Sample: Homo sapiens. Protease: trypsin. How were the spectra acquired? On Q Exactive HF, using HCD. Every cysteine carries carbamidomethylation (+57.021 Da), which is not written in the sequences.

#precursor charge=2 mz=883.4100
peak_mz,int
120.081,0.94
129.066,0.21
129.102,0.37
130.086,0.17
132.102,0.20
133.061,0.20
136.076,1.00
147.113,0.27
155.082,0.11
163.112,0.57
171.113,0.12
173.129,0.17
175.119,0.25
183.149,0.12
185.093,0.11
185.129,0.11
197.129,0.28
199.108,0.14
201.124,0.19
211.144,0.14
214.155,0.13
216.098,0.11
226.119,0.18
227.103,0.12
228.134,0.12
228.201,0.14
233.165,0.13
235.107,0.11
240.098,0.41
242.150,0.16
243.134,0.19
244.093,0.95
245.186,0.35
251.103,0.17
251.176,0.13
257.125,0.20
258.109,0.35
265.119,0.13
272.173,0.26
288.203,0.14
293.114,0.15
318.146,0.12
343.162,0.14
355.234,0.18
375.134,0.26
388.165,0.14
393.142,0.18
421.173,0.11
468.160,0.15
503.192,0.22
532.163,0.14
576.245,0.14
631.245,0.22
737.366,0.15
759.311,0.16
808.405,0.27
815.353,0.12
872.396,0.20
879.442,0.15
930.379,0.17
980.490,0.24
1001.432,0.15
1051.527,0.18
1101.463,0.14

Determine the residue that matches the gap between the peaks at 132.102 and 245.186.
Here the gap is 113.084, a match for leucine or isoleucine (L/I) with its residue mass of 113.084.

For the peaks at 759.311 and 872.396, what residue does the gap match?
Difference 113.085, in line with leucine or isoleucine (L/I) (residue mass 113.084).

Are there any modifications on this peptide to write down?
No reportable modification.

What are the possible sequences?
DQMQQQLNDYEQLL (very strong, 99%)

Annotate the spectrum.
132.102: y1
245.186: y2
244.093: b2
375.134: b3
503.192: b4
631.245: b5
759.311: b6
872.396: b7
1101.463: b9
355.234: y3-H2O
216.098: a2
343.162: int LND
388.165: int QMQ
393.142: int NDY
421.173: int YEQ
136.076: immonium Y

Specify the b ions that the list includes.
b2, b3, b4, b5, b6, b7 and b9.

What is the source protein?
Lamin-B1 (LMNB1, P20700), residues 351 to 364.

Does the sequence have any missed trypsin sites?
No.

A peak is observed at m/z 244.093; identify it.
The peak at m/z 244.093 comes from b2, that is, the first 2 residues (DQ), charge 1+.